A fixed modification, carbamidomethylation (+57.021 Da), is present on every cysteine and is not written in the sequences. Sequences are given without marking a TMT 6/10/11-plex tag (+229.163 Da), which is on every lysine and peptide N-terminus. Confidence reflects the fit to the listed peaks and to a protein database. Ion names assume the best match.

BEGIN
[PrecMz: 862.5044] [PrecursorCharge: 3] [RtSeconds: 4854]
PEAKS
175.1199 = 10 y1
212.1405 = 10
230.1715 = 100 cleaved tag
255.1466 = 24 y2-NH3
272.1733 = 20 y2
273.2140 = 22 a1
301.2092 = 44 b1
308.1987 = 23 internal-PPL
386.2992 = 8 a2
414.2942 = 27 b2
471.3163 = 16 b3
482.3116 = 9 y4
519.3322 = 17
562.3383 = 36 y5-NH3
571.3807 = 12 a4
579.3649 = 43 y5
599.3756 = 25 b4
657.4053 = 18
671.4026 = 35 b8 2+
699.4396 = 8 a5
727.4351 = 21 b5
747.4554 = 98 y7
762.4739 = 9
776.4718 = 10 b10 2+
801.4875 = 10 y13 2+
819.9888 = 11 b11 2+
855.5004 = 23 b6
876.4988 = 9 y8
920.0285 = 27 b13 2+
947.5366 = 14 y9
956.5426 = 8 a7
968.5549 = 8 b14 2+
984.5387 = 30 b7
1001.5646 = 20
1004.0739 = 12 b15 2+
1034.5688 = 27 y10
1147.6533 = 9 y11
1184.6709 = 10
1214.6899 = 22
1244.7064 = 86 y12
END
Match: ALGQQQEKPLSAEPAPPLPR
How sure: 99%
Alternatives: none
Error: +6.6 ppm
Share of listed intensity explained: 89%
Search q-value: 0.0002
Protein match: Transcriptional regulator, XRE family (Dhaf_3128, B8G090)
Location: 74-93
Protein's organism: Desulfitobacterium hafniense
Stretches of unproven order: P17-L18

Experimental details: Material from Desulfitobacterium hafniense DCB-2 was analysed. Sample details: strain: DCB-2; material: cells; extract: OFF-Gel peptide fraction; fraction: 07. The digestion used trypsin. Instrument: Orbitrap Fusion Lumos; fragmentation: HCD.